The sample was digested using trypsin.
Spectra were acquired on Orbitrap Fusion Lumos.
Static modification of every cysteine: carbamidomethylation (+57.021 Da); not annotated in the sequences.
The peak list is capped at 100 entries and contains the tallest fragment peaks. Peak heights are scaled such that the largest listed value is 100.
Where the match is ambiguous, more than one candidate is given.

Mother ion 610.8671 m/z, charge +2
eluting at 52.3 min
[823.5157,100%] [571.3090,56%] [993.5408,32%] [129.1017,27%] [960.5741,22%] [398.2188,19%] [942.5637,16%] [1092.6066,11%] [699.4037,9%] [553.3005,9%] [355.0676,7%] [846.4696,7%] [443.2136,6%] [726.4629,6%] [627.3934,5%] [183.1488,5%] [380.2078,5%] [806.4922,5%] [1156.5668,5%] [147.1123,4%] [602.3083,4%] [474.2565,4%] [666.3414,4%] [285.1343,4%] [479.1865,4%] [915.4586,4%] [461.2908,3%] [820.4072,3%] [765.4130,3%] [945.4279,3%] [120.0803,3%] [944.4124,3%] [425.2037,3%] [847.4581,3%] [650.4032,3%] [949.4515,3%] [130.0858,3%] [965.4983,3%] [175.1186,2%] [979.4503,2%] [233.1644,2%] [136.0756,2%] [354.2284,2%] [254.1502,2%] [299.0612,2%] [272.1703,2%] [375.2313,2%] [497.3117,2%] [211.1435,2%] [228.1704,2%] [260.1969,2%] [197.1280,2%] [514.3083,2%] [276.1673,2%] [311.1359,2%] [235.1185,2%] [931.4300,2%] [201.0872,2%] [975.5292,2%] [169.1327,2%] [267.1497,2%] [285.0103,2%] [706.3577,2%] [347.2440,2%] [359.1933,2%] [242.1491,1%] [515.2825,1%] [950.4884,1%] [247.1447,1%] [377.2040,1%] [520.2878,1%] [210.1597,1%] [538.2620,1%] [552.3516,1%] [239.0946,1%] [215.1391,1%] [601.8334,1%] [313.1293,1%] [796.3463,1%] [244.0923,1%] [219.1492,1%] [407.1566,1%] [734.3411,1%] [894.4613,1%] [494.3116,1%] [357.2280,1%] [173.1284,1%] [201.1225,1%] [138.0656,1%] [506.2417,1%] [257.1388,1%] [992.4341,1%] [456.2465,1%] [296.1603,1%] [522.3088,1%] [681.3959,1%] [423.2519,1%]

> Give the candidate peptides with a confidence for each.
  IFHPVLNKPR (confident)

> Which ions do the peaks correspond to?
[(175.1186, "y1"), (272.1703, "y2"), (514.3083, "y4"), (627.3934, "y5"), (726.4629, "y6"), (823.5157, "y7"), (960.5741, "y8"), (398.2188, "b3"), (806.4922, "y7-17"), (380.2078, "b3-18"), (233.1644, "a2"), (552.3516, "internal PVLNK"), (120.0803, "immonium F")]
Likely co-fragmented peptide: KVFFKPPTEK (2+), giving y1 147.1123, b2 228.1704, y3 377.2040, y4 474.2565, b4 522.3088, y5 571.3090, b5 650.4032, y6 699.4037, y7 846.4696, y8 993.5408, y9 1092.6066